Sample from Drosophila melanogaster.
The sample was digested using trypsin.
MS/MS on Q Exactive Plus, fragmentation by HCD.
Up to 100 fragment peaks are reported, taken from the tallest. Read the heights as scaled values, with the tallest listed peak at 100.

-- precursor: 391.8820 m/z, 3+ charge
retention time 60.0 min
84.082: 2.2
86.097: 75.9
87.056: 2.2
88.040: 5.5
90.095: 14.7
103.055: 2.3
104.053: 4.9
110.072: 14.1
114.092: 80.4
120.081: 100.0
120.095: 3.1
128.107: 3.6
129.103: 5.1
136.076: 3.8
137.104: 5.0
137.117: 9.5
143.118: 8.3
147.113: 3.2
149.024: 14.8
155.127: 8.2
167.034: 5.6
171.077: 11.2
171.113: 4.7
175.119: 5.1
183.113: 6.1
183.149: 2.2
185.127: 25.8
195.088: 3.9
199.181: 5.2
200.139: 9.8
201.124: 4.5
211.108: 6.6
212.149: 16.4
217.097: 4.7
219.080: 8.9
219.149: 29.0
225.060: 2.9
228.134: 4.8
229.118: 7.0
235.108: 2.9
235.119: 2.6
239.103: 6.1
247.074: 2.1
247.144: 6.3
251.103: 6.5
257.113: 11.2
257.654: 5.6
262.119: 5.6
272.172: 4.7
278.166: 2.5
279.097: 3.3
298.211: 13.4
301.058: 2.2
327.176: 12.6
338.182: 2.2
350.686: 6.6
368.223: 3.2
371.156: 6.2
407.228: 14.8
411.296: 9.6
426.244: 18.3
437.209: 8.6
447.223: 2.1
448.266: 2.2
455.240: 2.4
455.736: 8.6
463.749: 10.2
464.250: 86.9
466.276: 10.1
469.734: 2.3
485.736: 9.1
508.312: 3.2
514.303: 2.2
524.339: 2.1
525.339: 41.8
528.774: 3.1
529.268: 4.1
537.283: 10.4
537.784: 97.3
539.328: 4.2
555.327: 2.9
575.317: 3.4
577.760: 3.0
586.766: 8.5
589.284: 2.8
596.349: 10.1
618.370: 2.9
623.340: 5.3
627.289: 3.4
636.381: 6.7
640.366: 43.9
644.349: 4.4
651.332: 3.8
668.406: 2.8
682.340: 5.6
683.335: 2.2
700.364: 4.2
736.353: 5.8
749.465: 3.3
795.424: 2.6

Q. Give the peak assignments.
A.
immonium L/I: 86.097
immonium N: 87.056
immonium F: 120.081
immonium Y: 136.076
int(LG-28): 143.118
int(LG): 171.113
y1: 185.127
int(NL-28): 200.139
a2: 219.149
int(NL): 228.134
b2: 247.144
y3^2+: 257.654
int(FN): 262.119
y5^2+: 350.686
y6^2+: 407.228
y7-18^2+: 455.240
y7-17^2+: 455.736
y7^2+: 464.250
y3: 514.303
y8-18^2+: 528.774
y8-17^2+: 529.268
y8^2+: 537.784
y5-17: 683.335
y5: 700.364

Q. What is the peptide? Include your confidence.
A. VFNLGEYR(+10.01)R(+10.01)
Conf.: 0.99
Also possible: none in contention

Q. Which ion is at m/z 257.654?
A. The ion at m/z 257.654 is y3^2+, corresponding to the last 3 residues (YRR), charge 2+.

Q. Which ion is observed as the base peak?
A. That peak, m/z 120.081, is immonium F: the immonium ion of phenylalanine.

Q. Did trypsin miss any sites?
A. Zero.

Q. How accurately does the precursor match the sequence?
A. Since the calculated m/z is 391.8808, the error works out to +3.1 ppm.